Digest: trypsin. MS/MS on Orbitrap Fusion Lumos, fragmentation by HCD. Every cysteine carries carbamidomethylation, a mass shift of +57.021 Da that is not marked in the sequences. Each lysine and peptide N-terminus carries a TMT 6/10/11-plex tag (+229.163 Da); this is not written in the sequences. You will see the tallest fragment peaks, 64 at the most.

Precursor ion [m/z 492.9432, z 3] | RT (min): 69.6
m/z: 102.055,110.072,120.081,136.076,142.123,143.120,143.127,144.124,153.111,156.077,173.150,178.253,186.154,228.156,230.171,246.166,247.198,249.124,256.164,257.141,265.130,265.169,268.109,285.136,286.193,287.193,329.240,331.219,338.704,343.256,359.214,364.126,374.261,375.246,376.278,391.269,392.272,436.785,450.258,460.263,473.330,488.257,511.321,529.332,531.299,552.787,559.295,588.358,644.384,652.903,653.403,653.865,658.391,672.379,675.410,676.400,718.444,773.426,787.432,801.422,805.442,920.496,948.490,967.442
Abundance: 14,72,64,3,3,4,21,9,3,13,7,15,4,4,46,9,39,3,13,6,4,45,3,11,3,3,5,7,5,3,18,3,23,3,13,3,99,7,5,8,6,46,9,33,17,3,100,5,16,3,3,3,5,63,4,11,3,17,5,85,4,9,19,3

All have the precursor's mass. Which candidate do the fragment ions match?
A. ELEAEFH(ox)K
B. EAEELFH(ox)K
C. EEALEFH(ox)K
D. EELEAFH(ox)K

Candidate C, EEALEFH(ox)K. Matched b and y ions: 10 for A, 9 for B, 12 for C and 9 for D.

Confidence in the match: 90%
What each peak is: E immonium 102.06, H immonium 110.07, F immonium 120.08, cleaved tag 230.17, y2^2 265.17, a1 331.22, y3^2 338.70, b1 359.21, y1 376.28, a2 460.26, b2 488.26, y2-H2O 511.32, y2 529.33, a3 531.30, b3 559.30, a4 644.38, y3-H2O 658.39, b4 672.38, y3 676.40, a5 773.43, y4-H2O 787.43, b5 801.42, y4 805.44, a6 920.50, b6 948.49